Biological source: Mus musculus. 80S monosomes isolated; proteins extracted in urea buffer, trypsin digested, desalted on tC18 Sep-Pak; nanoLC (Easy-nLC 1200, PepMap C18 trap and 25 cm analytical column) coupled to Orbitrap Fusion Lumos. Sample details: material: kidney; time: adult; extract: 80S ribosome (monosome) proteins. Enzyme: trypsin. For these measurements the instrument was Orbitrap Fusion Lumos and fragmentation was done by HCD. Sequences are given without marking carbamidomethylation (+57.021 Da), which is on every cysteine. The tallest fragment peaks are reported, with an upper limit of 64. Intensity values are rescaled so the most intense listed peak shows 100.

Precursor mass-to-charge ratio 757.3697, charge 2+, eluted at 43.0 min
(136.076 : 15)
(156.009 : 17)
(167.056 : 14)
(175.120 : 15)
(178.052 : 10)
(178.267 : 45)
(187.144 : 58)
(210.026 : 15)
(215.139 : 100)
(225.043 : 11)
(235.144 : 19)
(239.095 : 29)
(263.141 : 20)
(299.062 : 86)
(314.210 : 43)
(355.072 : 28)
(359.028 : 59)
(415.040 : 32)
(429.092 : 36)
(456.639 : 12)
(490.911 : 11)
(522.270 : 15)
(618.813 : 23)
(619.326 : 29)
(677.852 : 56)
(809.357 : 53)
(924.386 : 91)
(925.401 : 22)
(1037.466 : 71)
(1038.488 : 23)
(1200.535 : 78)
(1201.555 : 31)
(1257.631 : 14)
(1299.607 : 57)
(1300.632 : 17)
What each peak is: 136.076: imm. Y, 175.120: y(1), 187.144: a(2), 215.139: b(2), 235.144: internal VY-CO, 263.141: internal VY, 314.210: b(3), 809.357: y(7), 924.386: y(8), 1037.466: y(9), 1200.535: y(10), 1299.607: y(11)
Sequences that fit:
#1 TIVYLDGSTQTCR | 0.99
PTMs: only the fixed ones
Calculated monoisotopic mass: 1512.7242 Da
Precursor mass error: +0.4 ppm
Explained intensity: 49%
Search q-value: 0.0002
Observed mass: 1512.725 Da
Residues whose order the peaks leave open: T1-I2, G7-C12